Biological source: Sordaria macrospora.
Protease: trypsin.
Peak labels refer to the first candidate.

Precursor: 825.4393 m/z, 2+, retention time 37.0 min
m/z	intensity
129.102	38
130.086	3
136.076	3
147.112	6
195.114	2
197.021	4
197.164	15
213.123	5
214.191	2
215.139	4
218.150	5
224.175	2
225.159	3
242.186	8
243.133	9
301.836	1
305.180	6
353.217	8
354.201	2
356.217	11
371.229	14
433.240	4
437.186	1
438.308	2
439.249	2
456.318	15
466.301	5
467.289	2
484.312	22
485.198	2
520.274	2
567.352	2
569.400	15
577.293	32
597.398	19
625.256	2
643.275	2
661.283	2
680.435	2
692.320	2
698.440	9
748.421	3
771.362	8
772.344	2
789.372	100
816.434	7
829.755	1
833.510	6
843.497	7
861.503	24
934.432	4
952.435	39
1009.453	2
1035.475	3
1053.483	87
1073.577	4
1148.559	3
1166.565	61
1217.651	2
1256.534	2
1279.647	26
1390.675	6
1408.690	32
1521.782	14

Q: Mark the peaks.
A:
  147.11 y1 +K
  218.15 y2 +A
  305.18 y3 +S
  433.24 y4 +Q
  520.27 y5 +S
  577.29 y6 +G
  692.32 y7 +D
  789.37 y8 +P
  952.44 y9 +Y
  1053.48 y10 +T
  1166.57 y11 +I
  1279.65 y12 +I
  1408.69 y13 +E
  1521.78 y14 +L
  242.19 b2 +KL
  371.23 b3 +E
  484.31 b4 +I
  597.40 b5 +I
  698.44 b6 +T
  861.50 b7 +Y
  1073.58 b9 +PD
  1217.65 b11 +GS
  129.10 y1-18
  130.09 y1-17
  771.36 y8-18
  772.34 y8-17
  934.43 y9-18
  1035.48 y10-18
  1148.56 y11-18
  1390.68 y13-18
  224.18 b2-18
  225.16 b2-17
  353.22 b3-18
  354.20 b3-17
  466.30 b4-18
  467.29 b4-17
  680.44 b6-18
  843.50 b7-18
  214.19 a2
  456.32 a4
  569.40 a5
  833.51 a7
  816.43 precursor-18^2
  215.14 int(IT)
  243.13 int(LE)
  356.22 int(LEI)
  485.20 int(PDGSQ)
  136.08 immonium Y

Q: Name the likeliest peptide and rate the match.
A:
  KLEIITYPDGSQSAK 0.99

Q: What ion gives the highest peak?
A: The ion y8 gives the peak at m/z 789.372; it corresponds to the last 8 residues (PDGSQSAK), charge 1+.

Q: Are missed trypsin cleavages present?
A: Yes, 1: after K1.

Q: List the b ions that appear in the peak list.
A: b2, b3, b4, b5, b6, b7, b9 and b11.

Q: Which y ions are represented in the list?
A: y1, y2, y3, y4, y5, y6, y7, y8, y9, y10, y11, y12, y13 and y14.